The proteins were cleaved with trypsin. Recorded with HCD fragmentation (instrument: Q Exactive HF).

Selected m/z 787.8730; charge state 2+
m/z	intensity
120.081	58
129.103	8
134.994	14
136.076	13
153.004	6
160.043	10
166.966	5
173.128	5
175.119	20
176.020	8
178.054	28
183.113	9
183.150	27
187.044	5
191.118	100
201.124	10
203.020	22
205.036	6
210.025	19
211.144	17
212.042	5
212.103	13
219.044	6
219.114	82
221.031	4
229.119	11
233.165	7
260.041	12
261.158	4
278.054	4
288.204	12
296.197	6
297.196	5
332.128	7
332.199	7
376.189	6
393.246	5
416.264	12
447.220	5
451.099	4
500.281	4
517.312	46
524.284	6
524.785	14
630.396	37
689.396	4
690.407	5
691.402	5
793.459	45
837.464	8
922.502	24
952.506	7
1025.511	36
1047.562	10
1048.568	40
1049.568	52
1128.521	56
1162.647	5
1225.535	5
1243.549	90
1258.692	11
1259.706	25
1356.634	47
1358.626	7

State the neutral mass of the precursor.
Evaluating 2 × (m/z − 1.00728) gives 1573.731 Da.

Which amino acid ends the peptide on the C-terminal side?
Arginine (R).

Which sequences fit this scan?
AFLDCCEYITQLR, probability 99%

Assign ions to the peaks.
120.081 = Imm-F, 136.076 = Imm-Y, 175.119 = y1, 191.118 = a2, 201.124 = int(LD-CO), 219.044 = int(DC), 219.114 = b2, 229.119 = int(LD), 233.165 = int(FL-CO), 261.158 = int(FL), 288.204 = y2, 332.128 = int(LDC), 332.199 = b3, 376.189 = int(FLD), 416.264 = y3, 451.099 = int(DCCE), 500.281 = y4-NH3, 517.312 = y4, 630.396 = y5, 793.459 = y6, 922.502 = y7, 1025.511 = y8, 1128.521 = y9, 1225.535 = y10-H2O, 1243.549 = y10, 1356.634 = y11